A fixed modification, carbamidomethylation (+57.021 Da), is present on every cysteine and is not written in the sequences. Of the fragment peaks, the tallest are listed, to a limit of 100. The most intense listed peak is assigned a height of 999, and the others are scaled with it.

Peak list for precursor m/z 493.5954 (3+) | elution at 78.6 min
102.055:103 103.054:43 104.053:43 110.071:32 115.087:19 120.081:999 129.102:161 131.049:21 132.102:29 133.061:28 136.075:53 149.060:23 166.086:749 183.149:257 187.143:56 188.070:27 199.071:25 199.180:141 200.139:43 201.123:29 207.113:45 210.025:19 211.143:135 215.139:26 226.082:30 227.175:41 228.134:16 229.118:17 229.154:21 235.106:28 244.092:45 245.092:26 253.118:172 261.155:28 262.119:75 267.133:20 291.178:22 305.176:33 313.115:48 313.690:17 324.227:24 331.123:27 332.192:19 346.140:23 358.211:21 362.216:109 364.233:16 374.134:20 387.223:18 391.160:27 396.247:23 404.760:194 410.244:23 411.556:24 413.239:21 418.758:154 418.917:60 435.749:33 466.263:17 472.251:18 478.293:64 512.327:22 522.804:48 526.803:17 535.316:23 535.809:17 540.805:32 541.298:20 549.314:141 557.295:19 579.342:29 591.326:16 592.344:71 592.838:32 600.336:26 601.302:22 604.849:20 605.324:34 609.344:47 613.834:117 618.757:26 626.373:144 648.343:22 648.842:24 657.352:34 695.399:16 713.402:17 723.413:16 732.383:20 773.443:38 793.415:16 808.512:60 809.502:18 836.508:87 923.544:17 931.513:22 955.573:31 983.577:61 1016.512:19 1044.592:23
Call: KRNLNPIFNESF
Estimated probability: 0.99
Other candidates: none close
Modifications: none | Molecular formula: C67H103N19O19 | Calculated monoisotopic mass: 1477.7678 Da | Mass error: -2.3 ppm | Matched intensity: 64% | Cleavages seen: 8 of 11 | Cleavage: one end was not made by the enzyme | Stretches of unproven order: K1-L4
What each peak is:
  102.055 imm(E)
  120.081 imm(F)
  166.086 y1
  183.149 PI-CO internal
  200.139 NL-CO internal
  211.143 PI internal
  226.082 NE-H2O internal
  228.134 NL internal
  235.106 y2-H2O
  244.092 NE internal
  253.118 y2
  262.119 FN internal
  305.176 b5-NH3²⁺
  313.115 NES-H2O internal
  313.690 b5²⁺
  331.123 NES internal
  358.211 PIF internal
  362.216 b6²⁺
  391.160 FNE internal
  410.244 b7-NH3²⁺
  418.758 b7²⁺
  472.251 NPIF internal
  512.327 b4
  540.805 b9-NH3²⁺
  549.314 b9²⁺
  605.324 b10-NH3²⁺
  609.344 b5-NH3
  613.834 b10²⁺
  626.373 b5
  648.343 b11-H2O²⁺
  648.842 b11-NH3²⁺
  657.352 b11²⁺
  808.512 a7
  836.508 b7
  983.577 b8

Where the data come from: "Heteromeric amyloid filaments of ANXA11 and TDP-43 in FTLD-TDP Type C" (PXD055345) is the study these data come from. Sample: Homo sapiens. The sample: material: prefrontal cortex, sarkosyl-insoluble filament extract; clinical group: FTLD-TDP type C; extract: sarkosyl-insoluble, chymotrypsin digest; fraction: 1. Protein cleavage by chymotrypsin. Peptides were fragmented with HCD and the spectra were recorded on Q Exactive Plus.